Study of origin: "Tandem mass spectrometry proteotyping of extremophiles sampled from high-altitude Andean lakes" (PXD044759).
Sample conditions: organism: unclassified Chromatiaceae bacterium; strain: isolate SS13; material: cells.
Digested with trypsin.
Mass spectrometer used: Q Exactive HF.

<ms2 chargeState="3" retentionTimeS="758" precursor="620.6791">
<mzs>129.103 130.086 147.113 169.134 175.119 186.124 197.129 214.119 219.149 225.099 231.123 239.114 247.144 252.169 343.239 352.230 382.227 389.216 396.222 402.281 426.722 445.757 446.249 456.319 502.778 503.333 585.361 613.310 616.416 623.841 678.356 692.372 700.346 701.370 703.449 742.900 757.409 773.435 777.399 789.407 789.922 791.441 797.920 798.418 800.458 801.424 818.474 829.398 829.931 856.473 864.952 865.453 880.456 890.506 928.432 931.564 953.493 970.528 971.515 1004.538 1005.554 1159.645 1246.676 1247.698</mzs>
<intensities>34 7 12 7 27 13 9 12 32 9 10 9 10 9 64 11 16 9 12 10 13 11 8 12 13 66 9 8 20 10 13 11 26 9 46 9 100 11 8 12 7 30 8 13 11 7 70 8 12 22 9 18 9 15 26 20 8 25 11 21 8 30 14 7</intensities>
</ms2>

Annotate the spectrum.
129.10 -> y1-H2O | 130.09 -> y1-NH3 | 147.11 -> y1 | 343.24 -> y3 | 396.22 -> b7++ | 445.76 -> b8++ | 456.32 -> y4 | 502.78 -> b9++ | 585.36 -> y5 | 678.36 -> b6 | 757.41 -> y7 | 773.44 -> b7-H2O | 791.44 -> b7 | 856.47 -> y8 | 890.51 -> b8 | 953.49 -> y9-NH3 | 970.53 -> y9 | 1004.54 -> b9

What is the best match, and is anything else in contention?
{"VKHPSEIVNVGDEIPVK": "99%"}

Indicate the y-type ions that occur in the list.
y1, y3, y4, y5, y7, y8 and y9.

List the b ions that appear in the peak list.
b6, b7, b8 and b9.

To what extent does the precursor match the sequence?
That is an error of +0.1 ppm, since the calculated m/z is 620.6790.